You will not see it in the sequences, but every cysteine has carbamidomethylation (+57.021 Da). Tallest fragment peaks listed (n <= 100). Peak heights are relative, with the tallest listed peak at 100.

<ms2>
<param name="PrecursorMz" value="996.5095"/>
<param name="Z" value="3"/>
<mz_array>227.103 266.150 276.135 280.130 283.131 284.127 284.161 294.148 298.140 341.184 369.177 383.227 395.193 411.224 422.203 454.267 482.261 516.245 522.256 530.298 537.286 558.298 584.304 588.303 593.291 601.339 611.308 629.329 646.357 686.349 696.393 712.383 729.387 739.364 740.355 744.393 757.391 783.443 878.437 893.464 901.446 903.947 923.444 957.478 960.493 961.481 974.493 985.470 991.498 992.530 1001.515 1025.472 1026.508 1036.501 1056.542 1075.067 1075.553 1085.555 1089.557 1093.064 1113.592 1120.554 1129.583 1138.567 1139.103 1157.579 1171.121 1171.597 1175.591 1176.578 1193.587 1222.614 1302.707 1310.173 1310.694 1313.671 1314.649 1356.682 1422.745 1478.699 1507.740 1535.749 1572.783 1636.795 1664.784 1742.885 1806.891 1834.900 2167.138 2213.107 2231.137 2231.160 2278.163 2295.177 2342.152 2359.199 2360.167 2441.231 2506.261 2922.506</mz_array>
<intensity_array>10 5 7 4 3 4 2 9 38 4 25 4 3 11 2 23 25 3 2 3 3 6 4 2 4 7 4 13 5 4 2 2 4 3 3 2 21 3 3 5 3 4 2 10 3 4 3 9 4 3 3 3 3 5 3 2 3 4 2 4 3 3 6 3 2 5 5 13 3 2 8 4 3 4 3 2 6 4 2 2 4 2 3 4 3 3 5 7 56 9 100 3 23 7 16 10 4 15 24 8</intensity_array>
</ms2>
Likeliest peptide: APEALFQPS(+27.99)VLGLESGGIHVTTFNSIM(+15.99)K
Posterior probability: 0.20
Other possibilities: APEALFQPSVLGLES(+27.99)GGIHVTTFNSIM(+15.99)K (0.15)
Localization is not certain.
Fragment ions (top candidate): int PE = 227.103; y2-H2O = 276.135; b3-H2O = 280.130; y2 = 294.148; b3 = 298.140; a4 = 341.184; b4 = 369.177; int PEAL = 411.224; a5 = 454.267; b5 = 482.261; y10-H2O++ = 588.303; b6-H2O = 611.308; b6 = 629.329; int PEALFQ = 686.349; b7-H2O = 739.364; b7-NH3 = 740.355; b7 = 757.391; y17++ = 903.947; y8 = 957.478; y18++ = 960.493; y19-NH3++ = 1001.515; y9 = 1056.542; y22-NH3++ = 1171.597; y10-H2O = 1175.591; y10-NH3 = 1176.578; y10 = 1193.587; y24++ = 1310.173; y14 = 1507.740; y15 = 1636.795; y17 = 1806.891; y21-CH4SO = 2167.138; y21-H2O = 2213.107; y21 = 2231.137; y22-NH3 = 2342.152; y22 = 2359.199; y23 = 2506.261

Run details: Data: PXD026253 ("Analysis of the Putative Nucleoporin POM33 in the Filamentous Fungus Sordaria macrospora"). The sample analysed here came from Sordaria macrospora. Recorded for this sample: material: mycelium; medium: biomalt maize medium (BMM), liquid; time: 3 days growth; extract: anti-TagRFP-T pulldown, in-gel tryptic digest. The proteins underwent trypsin digestion. Instrument for these spectra: Q Exactive HF. The software merged each recognised isotope cluster into one peak at charge 1.